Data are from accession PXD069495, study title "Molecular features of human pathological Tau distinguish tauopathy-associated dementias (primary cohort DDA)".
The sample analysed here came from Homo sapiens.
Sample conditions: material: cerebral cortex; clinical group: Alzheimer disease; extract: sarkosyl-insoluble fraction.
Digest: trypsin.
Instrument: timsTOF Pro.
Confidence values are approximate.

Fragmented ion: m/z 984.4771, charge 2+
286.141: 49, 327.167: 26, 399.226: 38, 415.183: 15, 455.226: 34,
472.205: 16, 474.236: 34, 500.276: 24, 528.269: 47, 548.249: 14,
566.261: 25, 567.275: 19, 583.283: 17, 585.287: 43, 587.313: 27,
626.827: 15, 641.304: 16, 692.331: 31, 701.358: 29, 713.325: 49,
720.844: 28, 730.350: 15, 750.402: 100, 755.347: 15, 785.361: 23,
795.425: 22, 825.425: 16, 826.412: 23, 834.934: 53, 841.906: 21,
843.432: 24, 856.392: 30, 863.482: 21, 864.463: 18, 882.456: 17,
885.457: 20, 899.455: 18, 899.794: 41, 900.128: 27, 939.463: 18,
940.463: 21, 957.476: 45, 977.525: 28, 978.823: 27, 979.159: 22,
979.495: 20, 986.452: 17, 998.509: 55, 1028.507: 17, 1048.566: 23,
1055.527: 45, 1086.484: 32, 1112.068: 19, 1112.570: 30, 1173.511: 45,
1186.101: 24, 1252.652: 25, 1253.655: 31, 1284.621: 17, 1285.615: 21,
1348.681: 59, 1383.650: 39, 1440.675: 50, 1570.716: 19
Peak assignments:
y4 455.23
y5 641.30
y6 755.35
y7 856.39
y9 1086.48
y10 1173.51
y12 1383.65
y12^2+ 692.33
y13 1440.68
y13^2+ 720.84
y14^2+ 785.36
y15^2+ 841.91
b3 286.14
b4 399.23
b5 528.27
b6 585.29
b8 795.43
b9 882.46
b6-H2O 567.28
Likeliest peptide: GVEIEGPLSTETNWDIAH
Confidence: 99%
Could also be: none
Monoisotopic mass: 1966.9272 Da | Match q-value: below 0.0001 | Neutral mass: 1966.940 Da | Specificity: one end was not made by the enzyme